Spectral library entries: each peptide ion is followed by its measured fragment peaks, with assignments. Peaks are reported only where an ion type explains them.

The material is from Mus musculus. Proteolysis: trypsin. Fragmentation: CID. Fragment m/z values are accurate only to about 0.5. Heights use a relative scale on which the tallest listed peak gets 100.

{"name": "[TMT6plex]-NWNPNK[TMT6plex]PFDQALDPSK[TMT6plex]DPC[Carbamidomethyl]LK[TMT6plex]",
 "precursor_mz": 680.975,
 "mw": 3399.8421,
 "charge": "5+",
 "moz": [376.3, 544.5, 606.9, 702.1, 746.4, 759.6, 816.1, 886.4, 1000.2],
 "int": [4, 12, 67, 100, 3, 52, 14, 17, 34],
 "label": ["y1", "y10³⁺", "b6²⁺", "y8²⁺", "y4", "y9²⁺", "y10²⁺", "b11²⁺", "b13²⁺"]}
Confidence: 0.99

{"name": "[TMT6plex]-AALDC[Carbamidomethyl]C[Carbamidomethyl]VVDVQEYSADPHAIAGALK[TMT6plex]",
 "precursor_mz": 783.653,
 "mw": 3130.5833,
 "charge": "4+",
 "moz": [376.2, 377.0, 553.9, 611.2, 772.0, 801.5, 836.5, 877.0, 900.6, 911.6, 947.0],
 "int": [50, 13, 88, 100, 98, 21, 59, 82, 69, 87, 88],
 "label": ["y1", "y1 iso1", "y9²⁺", "y10²⁺", "y13²⁺", "y6", "y14²⁺", "b13²⁺", "y15²⁺", "b14-H2O²⁺", "b15-H2O²⁺"]}
Confidence: 0.99

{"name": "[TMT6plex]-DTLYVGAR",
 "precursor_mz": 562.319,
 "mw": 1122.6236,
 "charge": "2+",
 "moz": [175.1, 345.2, 402.2, 418.1, 428.0, 446.0, 531.1, 553.2, 722.2, 723.3, 779.2, 780.3, 821.1, 822.2, 878.1, 949.2, 950.3],
 "int": [24, 30, 6, 5, 3, 8, 21, 100, 40, 3, 40, 5, 37, 4, 24, 66, 6],
 "label": ["y1", "b1", "y4", "a2", "b2-H2O", "b2", "a3", "precursor-H2O²⁺", "b4", "b4 iso1", "y7", "y7 iso1", "b5", "b5 iso1", "b6", "b7", "b7 iso1"]}
Confidence: 0.99